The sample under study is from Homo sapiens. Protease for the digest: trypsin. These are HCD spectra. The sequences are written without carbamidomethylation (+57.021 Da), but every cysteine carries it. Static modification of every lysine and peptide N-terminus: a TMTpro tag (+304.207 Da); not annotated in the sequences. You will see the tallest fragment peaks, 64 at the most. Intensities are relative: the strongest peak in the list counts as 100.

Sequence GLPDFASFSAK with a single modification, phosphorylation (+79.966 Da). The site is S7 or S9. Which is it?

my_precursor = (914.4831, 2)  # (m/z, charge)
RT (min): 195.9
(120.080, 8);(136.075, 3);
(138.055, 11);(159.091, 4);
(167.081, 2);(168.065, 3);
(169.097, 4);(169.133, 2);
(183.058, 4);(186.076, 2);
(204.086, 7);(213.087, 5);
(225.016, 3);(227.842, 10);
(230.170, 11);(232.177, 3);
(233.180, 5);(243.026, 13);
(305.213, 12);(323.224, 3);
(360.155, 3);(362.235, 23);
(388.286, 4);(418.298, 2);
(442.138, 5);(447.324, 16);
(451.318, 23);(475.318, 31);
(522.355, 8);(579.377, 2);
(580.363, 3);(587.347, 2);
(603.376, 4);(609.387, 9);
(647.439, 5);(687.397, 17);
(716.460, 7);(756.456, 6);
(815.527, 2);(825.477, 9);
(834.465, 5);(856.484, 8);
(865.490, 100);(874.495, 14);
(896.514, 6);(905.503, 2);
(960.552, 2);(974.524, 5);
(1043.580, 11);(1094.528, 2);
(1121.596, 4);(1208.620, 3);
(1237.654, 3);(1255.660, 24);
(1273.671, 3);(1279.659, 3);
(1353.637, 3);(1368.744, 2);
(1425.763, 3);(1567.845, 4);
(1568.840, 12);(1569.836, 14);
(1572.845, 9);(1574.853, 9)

The modification is placed on S7, which gives GLPDFAS[Phospho]FSAK. S7 accounts for y3 at 609.387 and y4 at 756.456, which S9 cannot do.

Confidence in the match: 99%
Fragment ions:
imm. F	120.080
PD internal	213.087
cleaved tag	305.213
PDF internal	360.155
b1	362.235
a2	447.324
y1	451.318
b2	475.318
y2	522.355
y3	609.387
b4	687.397
y4	756.456
y5-H3PO4	825.477
b5	834.465
parent-H3PO4 2+	865.490
y6-H3PO4	896.514
b6	905.503
b7-H3PO4	974.524
y7-H3PO4	1043.580
b8-H3PO4	1121.596
b9-H3PO4	1208.620
y9-H3PO4	1255.660
b10-H3PO4	1279.659
y9	1353.637
y10-H3PO4	1368.744